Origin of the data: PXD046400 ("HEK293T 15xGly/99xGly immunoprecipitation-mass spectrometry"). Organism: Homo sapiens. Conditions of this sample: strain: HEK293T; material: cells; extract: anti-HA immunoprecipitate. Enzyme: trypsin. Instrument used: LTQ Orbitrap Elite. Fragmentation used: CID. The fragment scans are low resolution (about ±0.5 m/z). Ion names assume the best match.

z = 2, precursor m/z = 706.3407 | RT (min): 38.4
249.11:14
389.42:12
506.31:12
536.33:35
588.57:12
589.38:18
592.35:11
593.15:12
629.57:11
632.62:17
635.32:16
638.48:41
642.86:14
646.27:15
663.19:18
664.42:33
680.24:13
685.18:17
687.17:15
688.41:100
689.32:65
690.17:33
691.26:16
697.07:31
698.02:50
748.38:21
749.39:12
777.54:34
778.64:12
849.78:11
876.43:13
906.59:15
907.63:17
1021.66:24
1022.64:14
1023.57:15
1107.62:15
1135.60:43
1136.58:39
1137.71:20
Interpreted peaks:
* 249.11 = a2
* 389.42 = y3 or y6++
* 506.31 = b4
* 536.33 = y4
* 635.32 = b5
* 664.42 = y5
* 697.07 = prec-H2O++
* 748.38 = b6
* 749.39 = b6 isotope
* 777.54 = y6
* 778.64 = y6 isotope
* 876.43 = b7
* 906.59 = y7
* 1021.66 = y8
* 1022.64 = y8 isotope
* 1023.57 = b8
* 1135.60 = y9
Best candidate: [Delta:H(2)C(2)]-SYNDELQFLEK, probability 0.80